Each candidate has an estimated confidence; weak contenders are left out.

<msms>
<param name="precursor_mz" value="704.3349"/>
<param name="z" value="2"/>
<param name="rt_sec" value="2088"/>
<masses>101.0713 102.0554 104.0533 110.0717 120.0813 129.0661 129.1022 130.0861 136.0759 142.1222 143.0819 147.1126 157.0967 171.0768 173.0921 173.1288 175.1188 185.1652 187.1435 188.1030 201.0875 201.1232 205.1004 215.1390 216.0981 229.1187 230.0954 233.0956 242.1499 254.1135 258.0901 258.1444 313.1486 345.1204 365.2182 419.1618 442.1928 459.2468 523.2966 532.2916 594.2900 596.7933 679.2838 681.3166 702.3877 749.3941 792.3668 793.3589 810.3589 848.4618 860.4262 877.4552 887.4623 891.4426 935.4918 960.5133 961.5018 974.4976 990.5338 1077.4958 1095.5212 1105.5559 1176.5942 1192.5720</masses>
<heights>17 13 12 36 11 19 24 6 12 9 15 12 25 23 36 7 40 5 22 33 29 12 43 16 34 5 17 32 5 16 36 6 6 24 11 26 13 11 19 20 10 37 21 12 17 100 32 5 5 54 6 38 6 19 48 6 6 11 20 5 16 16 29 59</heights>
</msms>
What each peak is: y1 +R 175.1188; y7 848.4618; y8 +S 935.4918; y9 +C(+57.02) 1095.5212; y10 +P 1192.5720; y10++ 596.7933; b2 +NT 216.0981; b3 +P 313.1486; y8-H2O++ 459.2468; a2 188.1030; int PC(+57.02)S 345.1204; imm Q 101.0713; imm F 120.0813
Match: NTPC(+57.02)SPTFTQVR
Reliability: 0.90
Modified residues: carbamidomethylation on C4
Mass error: -4.3 ppm
Backbone bonds with an ion: 5 of 11
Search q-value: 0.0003
Source protein: FTP domain-containing protein (MXAN_3676, Q1D660)
Precursor neutral mass: 1406.655 Da

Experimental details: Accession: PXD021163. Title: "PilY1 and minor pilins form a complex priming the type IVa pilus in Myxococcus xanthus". Derived from Myxococcus xanthus DK 1622. Proteolysis was carried out with trypsin. Instrument | Q Exactive.